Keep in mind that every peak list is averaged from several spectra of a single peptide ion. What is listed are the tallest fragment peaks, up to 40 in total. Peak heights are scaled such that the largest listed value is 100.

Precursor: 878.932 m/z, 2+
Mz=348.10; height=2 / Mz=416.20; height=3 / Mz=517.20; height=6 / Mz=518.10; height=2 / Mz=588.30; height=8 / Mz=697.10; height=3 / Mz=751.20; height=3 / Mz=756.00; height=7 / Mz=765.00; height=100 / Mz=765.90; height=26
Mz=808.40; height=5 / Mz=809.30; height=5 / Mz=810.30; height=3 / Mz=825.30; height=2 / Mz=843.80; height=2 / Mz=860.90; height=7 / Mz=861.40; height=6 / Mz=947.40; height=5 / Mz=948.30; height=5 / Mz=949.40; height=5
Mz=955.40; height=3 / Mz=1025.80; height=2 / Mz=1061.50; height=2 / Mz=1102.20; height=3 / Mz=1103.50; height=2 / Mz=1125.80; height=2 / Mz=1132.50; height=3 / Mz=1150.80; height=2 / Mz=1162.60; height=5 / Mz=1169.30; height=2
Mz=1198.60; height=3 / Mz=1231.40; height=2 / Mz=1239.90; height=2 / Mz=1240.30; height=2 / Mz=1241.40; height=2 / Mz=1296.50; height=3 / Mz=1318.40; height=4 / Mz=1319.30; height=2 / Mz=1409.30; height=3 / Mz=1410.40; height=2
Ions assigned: y3 (416.20), y4 (517.20), y5 (588.30), y6 (751.20), y7 (808.40), y8 (955.40), y10 (1231.40), y11 (1318.40), y13++ (765.00), b10 (1169.30), y4 13C (518.10), y11 13C (1319.30)
Ranked matches: {"EVPLSEM[+15.9949]FGYATQLR": 0.99}
Modified residues: oxidation on M7
Molecular formula: C78H121N19O25S
Explained intensity: 55%
Protein's organism: Escherichia coli

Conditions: The specimen is from Escherichia coli. Fragmented using CID. Fragments were measured at unit resolution, so match them within 0.5 m/z.